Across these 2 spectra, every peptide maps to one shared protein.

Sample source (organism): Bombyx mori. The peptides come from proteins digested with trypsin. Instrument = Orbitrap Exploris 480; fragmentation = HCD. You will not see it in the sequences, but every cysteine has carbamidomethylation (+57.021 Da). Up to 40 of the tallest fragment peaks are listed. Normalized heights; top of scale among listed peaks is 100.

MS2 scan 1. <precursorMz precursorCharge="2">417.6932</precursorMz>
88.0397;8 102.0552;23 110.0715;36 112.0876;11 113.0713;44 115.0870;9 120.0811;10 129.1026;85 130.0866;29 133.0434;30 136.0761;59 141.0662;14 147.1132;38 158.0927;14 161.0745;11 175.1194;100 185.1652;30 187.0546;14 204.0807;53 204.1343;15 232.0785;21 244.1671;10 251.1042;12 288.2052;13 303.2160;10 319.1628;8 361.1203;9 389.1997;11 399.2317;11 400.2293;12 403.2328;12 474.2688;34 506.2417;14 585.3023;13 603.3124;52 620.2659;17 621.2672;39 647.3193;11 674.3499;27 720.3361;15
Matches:
1) CAEALDR: 0.98
Peak assignments:
* 175.1194 = y1
* 204.0807 = a2
* 603.3124 = y5
* 474.2688 = y4
* 133.0434 = a1
* 674.3499 = y6
* 102.0552 = imm. E
* 232.0785 = b2
* 158.0927 = y1-NH3
* 585.3023 = y5-H2O
* 403.2328 = y3
* 112.0876 = imm. R-NH3
* 361.1203 = b3
* 88.0397 = imm. D

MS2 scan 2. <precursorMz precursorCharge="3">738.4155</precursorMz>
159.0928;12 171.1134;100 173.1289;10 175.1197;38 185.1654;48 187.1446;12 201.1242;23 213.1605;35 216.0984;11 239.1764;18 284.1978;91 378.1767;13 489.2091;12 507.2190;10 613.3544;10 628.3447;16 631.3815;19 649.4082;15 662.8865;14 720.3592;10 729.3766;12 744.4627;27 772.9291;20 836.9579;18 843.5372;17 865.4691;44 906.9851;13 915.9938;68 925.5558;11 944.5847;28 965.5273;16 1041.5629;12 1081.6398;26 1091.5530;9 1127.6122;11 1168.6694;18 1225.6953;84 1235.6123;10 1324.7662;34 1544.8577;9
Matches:
1) AVLVTGGAGYVGSHTVITLLER: 0.99
Peak assignments:
* 171.1134 = b2
* 284.1978 = b3
* 1225.6953 = y11
* 915.9938 = y18++
* 185.1654 = internal VL-CO
* 865.4691 = y17++
* 175.1197 = y1
* 213.1605 = internal VL
* 1324.7662 = y12
* 944.5847 = y8
* 744.4627 = y6
* 1081.6398 = y9
* 201.1242 = internal VT
* 772.9291 = y14++
* 631.3815 = y5
* 1168.6694 = y10
* 836.9579 = y16++
* 843.5372 = y7
* 965.5273 = y19++
* 662.8865 = y12++
* 906.9851 = y18-H2O++
* 216.0984 = internal TGG
* 613.3544 = y11++
* 173.1289 = internal VT-CO
* 1544.8577 = y14

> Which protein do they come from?
UDP-glucose 4-epimerase (101741353, A0A8R2M623).

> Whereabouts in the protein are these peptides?
AVLVTGGAGYVGSHTVITLLER (9-30), CAEALDR (80-86).

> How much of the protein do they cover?
29 of 361 residues covered (8%).